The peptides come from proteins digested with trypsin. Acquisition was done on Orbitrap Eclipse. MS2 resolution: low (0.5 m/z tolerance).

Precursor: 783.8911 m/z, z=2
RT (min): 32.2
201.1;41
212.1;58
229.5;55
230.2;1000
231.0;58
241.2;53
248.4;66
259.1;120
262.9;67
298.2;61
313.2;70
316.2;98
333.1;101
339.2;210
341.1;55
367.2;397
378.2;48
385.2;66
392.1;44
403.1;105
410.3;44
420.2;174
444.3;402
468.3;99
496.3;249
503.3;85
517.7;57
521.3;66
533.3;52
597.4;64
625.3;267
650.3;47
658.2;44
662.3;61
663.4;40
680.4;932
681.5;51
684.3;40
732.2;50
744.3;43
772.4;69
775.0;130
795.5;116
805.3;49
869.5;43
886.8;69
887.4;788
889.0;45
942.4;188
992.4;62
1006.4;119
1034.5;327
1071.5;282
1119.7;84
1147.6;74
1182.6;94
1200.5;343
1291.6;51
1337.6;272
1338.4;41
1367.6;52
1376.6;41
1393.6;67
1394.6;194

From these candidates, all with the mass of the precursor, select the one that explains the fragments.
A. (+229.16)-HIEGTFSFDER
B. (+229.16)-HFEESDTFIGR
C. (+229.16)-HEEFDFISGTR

Option C.

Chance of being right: 0.99
Peak labels:
y6 680.4
b5 887.4
b5^2 444.3
b1 367.2
y10 1200.5
b6 1034.5
y9 1071.5
b3 625.3
b2 496.3
a1 339.2
y8 942.4
y4 420.2
parent-H2O^2 775.0
y2-NH3 259.1
a6 1006.4
y7 795.5
y4-NH3 403.1
y3 333.1
a2 468.3
y3-NH3 316.2
b7 1147.6
b4 772.4
a3 597.4
y6-H2O 662.3
y5 533.3
y6+i 681.5
b9 1291.6
b5-H2O 869.5